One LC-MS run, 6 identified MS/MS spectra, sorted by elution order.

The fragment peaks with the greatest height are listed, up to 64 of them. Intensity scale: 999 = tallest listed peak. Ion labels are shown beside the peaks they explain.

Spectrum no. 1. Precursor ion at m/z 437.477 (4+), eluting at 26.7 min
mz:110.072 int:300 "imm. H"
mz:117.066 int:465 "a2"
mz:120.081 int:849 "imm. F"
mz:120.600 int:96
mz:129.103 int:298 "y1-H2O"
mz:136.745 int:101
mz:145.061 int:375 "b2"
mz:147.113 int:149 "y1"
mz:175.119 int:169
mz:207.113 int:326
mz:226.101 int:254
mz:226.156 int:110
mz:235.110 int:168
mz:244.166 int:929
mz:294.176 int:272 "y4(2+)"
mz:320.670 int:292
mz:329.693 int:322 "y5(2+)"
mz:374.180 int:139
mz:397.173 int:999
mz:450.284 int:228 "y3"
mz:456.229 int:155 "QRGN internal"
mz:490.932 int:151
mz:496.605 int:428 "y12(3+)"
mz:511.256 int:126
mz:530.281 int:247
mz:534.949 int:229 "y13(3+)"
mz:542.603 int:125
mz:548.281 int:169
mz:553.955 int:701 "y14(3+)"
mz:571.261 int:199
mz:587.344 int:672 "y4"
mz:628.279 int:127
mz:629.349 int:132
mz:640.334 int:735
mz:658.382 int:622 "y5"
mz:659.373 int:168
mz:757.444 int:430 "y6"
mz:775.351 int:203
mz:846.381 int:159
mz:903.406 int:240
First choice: SGDQRGNFQVAHFRK (high, 99%)
Elemental formula: C75H115N27O22; From protein: Phosphatidylethanolamine-binding protein 1 (PEBP1, A0A6J0SCF1)

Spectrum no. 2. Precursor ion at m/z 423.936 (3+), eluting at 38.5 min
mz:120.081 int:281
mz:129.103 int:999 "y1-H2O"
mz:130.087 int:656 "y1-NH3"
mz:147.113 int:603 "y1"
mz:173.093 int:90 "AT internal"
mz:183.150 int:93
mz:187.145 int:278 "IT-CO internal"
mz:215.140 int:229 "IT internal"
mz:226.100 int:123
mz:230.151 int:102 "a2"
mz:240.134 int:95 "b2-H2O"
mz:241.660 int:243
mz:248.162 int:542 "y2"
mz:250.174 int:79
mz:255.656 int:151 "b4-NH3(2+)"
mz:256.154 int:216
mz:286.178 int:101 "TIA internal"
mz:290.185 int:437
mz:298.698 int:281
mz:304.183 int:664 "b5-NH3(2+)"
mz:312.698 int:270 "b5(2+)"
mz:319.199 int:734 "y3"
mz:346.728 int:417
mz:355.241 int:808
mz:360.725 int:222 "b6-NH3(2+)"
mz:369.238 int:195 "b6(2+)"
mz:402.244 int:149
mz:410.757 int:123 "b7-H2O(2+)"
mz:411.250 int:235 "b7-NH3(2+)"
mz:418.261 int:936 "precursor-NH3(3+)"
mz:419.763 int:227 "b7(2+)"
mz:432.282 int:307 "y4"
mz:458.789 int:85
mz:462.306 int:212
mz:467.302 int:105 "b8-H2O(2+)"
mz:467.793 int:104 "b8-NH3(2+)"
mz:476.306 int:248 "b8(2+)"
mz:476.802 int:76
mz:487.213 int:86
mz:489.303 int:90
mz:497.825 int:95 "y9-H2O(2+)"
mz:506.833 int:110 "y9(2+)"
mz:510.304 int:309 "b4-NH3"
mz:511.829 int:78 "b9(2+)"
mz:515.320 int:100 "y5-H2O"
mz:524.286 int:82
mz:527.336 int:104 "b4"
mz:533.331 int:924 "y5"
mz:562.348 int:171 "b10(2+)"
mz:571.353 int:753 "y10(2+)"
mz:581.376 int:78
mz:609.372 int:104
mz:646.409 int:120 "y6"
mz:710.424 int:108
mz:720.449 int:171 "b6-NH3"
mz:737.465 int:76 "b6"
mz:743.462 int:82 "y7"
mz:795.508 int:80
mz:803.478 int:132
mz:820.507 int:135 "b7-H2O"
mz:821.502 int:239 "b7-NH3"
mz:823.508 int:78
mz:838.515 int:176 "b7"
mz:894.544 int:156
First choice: KERLPITIATK (high, 99%)
Elemental formula: C57H104N16O16; From protein: Titin (TTN, A0ABM5EUM0)

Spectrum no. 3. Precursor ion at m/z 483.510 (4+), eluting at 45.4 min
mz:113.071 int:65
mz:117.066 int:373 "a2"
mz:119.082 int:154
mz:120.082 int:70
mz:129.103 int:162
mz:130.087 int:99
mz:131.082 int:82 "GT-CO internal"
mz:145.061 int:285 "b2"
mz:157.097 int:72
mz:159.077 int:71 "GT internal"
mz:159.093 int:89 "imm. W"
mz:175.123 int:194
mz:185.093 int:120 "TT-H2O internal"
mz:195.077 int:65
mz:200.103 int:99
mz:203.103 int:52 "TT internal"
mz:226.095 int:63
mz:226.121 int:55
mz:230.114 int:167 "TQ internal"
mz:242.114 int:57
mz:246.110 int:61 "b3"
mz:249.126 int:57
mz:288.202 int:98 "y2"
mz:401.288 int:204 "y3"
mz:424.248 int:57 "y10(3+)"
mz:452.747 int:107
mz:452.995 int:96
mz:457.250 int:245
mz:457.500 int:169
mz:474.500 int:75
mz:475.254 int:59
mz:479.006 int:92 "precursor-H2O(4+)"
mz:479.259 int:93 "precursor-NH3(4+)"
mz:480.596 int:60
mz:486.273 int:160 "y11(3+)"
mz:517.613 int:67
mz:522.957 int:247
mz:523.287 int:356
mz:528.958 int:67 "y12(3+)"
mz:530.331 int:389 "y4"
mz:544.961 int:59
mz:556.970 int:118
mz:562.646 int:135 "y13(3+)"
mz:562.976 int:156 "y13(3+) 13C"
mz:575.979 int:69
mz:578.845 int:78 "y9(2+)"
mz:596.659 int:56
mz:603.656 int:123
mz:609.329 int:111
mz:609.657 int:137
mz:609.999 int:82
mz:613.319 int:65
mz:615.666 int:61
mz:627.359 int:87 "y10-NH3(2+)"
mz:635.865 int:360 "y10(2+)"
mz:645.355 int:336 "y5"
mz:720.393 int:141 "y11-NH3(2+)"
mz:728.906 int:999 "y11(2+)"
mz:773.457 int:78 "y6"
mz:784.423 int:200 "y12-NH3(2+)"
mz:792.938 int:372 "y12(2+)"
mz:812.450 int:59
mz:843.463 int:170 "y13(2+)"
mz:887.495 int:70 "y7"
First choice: SGTTQWNRINKDELIR (high, 99%)
Elemental formula: C82H135N27O27; From protein: Titin (TTN, A0ABM5EUM0)

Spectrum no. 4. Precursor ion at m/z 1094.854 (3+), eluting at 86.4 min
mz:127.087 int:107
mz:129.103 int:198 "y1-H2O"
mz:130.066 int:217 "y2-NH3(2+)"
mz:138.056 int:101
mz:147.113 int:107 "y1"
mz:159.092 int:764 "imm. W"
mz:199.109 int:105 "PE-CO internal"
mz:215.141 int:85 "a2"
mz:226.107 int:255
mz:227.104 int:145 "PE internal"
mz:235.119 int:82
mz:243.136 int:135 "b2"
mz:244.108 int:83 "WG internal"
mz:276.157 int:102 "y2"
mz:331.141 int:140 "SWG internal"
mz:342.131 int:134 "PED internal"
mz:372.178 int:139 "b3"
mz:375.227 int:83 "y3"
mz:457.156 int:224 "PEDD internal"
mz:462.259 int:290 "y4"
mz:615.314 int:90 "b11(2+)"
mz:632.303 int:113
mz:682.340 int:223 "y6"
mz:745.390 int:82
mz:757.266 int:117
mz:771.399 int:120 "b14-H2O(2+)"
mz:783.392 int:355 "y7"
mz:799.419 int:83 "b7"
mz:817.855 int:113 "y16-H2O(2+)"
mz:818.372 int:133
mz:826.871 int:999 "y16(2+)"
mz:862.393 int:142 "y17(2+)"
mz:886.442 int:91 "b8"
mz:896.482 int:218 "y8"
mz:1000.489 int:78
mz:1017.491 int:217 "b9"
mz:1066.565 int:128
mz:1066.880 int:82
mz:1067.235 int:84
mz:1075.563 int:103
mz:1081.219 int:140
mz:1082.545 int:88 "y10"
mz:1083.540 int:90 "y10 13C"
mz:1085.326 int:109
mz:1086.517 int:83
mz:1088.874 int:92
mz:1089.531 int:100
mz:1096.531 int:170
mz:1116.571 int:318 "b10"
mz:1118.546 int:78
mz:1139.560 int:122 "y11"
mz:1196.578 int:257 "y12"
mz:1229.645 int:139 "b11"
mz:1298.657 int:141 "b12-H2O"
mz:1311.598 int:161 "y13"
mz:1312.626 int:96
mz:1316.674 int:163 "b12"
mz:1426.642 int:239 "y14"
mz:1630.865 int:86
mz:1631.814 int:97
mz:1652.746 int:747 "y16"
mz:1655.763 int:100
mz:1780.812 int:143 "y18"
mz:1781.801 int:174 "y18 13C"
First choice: LEEIKADSMVLSWGAPEDDGGGEITGYSVEK (high, 99%)
Elemental formula: C142H220N34O53S; From protein: Titin (TTN, A0ABM5EUM0)

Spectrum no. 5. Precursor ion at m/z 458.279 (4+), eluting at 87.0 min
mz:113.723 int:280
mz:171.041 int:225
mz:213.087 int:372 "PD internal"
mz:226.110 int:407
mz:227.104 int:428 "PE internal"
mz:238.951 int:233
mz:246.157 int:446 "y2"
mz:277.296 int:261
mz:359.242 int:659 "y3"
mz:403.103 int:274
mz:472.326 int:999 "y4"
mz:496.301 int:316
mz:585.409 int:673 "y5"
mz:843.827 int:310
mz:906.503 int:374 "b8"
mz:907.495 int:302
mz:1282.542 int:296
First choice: TKIHITPDIPEILLAR (fairly high, 90%)
Elemental formula: C84H144N22O23; From protein: Nebulin isoform X1 (NEB, A0ABM5F1Q5)

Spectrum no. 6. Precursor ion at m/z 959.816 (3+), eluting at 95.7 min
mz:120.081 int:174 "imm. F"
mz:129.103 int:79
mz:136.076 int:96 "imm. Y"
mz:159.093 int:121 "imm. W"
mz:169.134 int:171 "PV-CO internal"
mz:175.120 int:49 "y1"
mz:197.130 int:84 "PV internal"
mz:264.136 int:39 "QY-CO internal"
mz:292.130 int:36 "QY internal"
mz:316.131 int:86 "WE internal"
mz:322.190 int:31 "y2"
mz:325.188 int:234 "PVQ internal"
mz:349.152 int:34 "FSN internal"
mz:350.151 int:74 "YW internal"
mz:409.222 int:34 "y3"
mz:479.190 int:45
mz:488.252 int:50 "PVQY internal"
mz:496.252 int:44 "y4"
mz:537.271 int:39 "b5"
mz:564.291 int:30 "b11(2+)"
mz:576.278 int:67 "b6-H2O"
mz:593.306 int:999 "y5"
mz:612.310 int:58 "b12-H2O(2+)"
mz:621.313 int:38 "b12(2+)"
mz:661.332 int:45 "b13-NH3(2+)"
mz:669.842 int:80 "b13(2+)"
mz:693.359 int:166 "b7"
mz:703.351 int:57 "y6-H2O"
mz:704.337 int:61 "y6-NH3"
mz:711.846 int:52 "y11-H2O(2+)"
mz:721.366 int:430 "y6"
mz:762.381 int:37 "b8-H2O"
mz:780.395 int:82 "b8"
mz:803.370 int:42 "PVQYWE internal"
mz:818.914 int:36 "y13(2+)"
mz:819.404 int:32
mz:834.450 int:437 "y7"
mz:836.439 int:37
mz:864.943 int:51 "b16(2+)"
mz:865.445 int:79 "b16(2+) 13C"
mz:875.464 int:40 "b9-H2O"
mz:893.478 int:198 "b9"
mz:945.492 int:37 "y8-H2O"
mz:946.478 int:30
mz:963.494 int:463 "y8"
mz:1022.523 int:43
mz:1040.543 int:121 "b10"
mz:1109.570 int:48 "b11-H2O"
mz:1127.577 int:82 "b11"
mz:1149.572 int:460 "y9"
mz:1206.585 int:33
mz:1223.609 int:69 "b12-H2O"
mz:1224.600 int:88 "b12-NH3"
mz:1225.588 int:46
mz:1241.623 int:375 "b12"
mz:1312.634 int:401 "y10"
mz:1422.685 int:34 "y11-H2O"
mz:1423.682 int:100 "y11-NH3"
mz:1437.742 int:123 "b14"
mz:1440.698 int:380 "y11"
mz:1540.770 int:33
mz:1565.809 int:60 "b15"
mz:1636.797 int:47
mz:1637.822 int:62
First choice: KASYSGVSLFSNPVQYWEIQPSSFR (high, 99%)
Elemental formula: C133H193N33O39

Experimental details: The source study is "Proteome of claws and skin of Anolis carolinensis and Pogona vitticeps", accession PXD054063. The study covers Anolis carolinensis and Pogona vitticeps. The study tests whether genes linked to claws (hair keratin homologs and epidermal differentiation complex genes EDYM1 and EDCCs) are expressed as proteins in lizard claws. Claws or claw-bearing toes and skin of the green anole and bearded dragon were compared by shotgun proteomics. Sample details: material: back skin. The digesting enzyme was trypsin. Instrument = Orbitrap Exploris 480; fragmentation = HCD.